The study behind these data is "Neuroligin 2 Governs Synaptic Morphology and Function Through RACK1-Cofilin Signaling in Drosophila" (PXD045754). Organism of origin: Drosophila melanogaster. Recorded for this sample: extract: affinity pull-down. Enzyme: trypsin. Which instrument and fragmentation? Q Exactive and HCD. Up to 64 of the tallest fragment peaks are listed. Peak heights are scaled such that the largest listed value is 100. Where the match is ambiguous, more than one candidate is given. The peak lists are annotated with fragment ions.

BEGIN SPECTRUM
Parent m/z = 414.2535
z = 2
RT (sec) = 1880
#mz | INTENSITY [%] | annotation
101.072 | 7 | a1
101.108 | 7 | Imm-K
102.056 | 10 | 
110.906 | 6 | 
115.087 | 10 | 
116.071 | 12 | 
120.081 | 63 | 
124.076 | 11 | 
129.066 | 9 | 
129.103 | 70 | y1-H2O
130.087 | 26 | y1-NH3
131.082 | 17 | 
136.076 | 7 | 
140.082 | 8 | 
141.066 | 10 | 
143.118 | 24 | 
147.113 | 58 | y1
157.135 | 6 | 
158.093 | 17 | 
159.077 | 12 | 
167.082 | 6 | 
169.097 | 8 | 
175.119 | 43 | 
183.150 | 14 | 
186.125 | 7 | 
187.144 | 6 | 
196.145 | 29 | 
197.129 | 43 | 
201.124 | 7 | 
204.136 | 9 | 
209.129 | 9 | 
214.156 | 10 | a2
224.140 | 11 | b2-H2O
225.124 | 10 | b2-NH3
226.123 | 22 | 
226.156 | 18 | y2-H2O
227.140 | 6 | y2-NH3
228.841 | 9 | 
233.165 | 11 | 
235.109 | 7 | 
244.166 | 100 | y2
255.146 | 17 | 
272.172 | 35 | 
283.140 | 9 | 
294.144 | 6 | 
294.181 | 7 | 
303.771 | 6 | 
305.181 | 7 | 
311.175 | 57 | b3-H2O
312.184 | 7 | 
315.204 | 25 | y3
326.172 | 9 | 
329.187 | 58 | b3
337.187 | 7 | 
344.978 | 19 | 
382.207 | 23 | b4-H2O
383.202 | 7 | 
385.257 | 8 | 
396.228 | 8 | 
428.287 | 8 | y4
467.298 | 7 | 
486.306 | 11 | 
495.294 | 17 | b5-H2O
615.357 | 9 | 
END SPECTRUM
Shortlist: {"QLSALAPK": "99%"}
Modifications: none
Elemental formula: C37H66N10O11
Calculated mass: 826.4913 Da
Mass error: +1.4 ppm
Share of listed intensity explained: 45%
Backbone bonds with an ion: 5 of 7
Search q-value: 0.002
Taxon: Drosophila melanogaster
Neutral mass: 826.492 Da